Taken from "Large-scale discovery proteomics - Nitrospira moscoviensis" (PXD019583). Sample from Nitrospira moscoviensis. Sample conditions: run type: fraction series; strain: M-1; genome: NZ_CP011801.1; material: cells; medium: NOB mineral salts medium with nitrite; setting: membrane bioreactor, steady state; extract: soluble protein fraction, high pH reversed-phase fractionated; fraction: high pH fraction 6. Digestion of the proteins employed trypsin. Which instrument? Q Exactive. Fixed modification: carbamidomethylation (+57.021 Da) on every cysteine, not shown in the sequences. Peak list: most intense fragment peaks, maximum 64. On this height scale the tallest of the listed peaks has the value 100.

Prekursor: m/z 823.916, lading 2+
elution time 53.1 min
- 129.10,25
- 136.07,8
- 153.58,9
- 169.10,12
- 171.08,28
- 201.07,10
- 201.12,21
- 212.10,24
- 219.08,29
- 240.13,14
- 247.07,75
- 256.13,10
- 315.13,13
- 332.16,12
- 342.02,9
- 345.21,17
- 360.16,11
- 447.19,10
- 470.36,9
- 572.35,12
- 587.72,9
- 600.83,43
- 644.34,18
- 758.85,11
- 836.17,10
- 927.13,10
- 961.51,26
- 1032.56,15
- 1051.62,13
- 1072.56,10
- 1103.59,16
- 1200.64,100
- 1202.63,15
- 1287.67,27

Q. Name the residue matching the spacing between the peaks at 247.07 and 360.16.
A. A difference of 113.09 is observed; it matches leucine or isoleucine (L/I), residue mass 113.08.

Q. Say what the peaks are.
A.
129.10,y1-H2O
169.10,PA internal
201.12,LS internal
219.08,a2
240.13,PAA internal
247.07,b2
256.13,SPA internal
332.16,a3
345.21,y3
360.16,b3
572.35,y5
600.83,y11^2+
644.34,y12^2+
961.51,y8
1032.56,y9
1103.59,y10
1200.64,y11
1287.67,y12

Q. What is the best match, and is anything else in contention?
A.
  N[Deamidated]MLSPAANFQARPTK [0.98]